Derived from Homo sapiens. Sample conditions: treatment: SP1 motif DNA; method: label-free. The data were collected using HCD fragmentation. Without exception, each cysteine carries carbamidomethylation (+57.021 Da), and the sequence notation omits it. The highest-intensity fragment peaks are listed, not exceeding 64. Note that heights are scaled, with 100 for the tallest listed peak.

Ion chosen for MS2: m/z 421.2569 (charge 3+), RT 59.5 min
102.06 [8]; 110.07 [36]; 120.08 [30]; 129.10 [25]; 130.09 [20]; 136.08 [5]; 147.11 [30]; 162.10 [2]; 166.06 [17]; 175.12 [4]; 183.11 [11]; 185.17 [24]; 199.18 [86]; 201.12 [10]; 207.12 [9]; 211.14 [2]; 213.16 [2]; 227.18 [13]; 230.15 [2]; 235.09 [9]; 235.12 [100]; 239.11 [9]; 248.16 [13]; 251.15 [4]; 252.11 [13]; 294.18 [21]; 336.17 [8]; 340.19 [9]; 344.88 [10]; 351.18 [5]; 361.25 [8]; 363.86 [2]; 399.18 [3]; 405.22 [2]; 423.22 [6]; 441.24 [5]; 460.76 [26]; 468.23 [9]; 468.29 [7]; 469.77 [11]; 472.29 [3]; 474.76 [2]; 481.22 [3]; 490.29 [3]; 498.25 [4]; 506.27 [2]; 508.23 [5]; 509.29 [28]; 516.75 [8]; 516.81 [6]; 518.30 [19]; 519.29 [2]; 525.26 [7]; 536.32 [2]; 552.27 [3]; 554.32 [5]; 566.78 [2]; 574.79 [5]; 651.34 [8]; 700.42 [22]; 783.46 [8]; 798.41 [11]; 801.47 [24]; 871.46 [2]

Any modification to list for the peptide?
None to report.

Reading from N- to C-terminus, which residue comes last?
Lysine (K)

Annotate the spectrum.
147.11  y1
248.16  y2
361.25  y3
490.29  y4
700.42  y6
801.47  y7
469.77  y8++
518.30  y9++
227.18  b2
129.10  y1-H2O
130.09  y1-NH3
230.15  y2-H2O
783.46  y7-H2O
460.76  y8-H2O++
509.29  y9-H2O++
199.18  a2
207.12  PH-CO internal
211.14  IP internal
235.12  PH internal
239.11  HT internal
336.17  PHT internal
340.19  PIE internal
441.24  TPIE internal
554.32  PIEIT internal
102.06  Imm-E
110.07  Imm-H

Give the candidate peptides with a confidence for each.
1) LIPHTPIEITK, probability 99%

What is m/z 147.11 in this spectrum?
m/z: 147.11 | Ion: y1 | Description: the last residue (K), charge 1+

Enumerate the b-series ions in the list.
b2.